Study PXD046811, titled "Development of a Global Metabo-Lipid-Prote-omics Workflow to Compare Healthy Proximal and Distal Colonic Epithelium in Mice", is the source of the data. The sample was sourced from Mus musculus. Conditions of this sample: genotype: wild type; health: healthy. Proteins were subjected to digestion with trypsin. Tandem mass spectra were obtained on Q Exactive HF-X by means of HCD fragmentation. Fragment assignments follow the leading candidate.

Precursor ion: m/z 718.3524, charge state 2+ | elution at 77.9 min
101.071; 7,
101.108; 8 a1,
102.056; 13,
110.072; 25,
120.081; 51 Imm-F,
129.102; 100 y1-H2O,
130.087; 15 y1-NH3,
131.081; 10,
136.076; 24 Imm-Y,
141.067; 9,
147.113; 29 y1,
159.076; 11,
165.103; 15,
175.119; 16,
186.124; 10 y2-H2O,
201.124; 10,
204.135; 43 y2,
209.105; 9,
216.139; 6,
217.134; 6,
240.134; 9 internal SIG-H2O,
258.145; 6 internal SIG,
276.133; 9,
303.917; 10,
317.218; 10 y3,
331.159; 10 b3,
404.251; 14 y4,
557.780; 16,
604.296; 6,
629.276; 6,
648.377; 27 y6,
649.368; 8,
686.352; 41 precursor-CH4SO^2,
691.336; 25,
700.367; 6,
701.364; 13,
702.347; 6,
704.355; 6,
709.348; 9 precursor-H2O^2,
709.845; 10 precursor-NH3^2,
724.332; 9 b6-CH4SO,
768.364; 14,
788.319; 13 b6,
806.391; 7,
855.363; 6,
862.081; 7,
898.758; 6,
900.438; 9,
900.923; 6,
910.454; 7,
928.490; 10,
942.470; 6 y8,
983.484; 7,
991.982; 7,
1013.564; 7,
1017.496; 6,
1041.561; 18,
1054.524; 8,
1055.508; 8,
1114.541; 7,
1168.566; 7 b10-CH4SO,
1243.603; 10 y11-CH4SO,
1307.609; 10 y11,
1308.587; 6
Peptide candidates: {"KSDYFM[Oxidation]PFSIGK": "99%"}
Modified residues: oxidation on M6 | Molecular formula: C67H98N14O19S | Error: +3.4 ppm | Backbone bonds with an ion: 8 of 11 | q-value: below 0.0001 | Source protein: Cytochrome P450 2C55 (Cyp2c55, Q9D816) | Residues: 421-432 | Protein's organism: Mus musculus | Neutral mass: 1434.690 Da